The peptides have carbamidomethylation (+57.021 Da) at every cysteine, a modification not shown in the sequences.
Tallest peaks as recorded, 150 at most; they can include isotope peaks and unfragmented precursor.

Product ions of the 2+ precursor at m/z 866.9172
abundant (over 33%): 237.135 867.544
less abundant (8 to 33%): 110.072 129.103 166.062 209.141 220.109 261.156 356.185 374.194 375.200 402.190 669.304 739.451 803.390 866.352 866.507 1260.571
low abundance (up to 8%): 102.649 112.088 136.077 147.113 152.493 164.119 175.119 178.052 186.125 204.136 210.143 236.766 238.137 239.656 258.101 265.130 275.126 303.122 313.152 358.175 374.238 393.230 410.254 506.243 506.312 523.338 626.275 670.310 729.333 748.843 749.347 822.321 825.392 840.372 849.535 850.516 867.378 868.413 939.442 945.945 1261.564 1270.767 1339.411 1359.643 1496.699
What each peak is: y1 (147.113) | y2 (204.136) | y3 (261.156) | y5 (506.243) | y6 (669.304) | y8 (825.392) | y9 (939.442) | y12 (1260.571) | y13 (1359.643) | y14 (1496.699) | b2 (237.135) | b3 (374.194) | y1-H2O (129.103) | y2-H2O (186.125) | y4-NH3 (358.175) | b3-H2O (356.185) | a2 (209.141) | int HH (275.126) | imm(H) (110.072) | imm(Y) (136.077) | a2 isotope (210.143) | b2 isotope (238.137) | b3 isotope (375.200) | y6 isotope (670.310) | y12 isotope (1261.564)
Rank 1: VHHVGTYNGVYMNGGK
Confidence: high
Theoretical neutral mass: 1731.8151 Da
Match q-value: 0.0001
From protein: alcohol dehydrogenase (NADP(+)) (NCU08402, Q7SC51)
Observed mass: 1731.820 Da

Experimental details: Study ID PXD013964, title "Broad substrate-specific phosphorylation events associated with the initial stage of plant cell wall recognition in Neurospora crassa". The sample material stems from Neurospora crassa. Recorded for this sample: strain: FGSC 2489; genotype: wild type; medium: Vogel's salts, pre-grown on 2% sucrose; treatment: D-xylose; dose: 2 mM; time: 2 minute. Peptides were generated by digestion with trypsin. The experiment used Q Exactive as its mass spectrometer.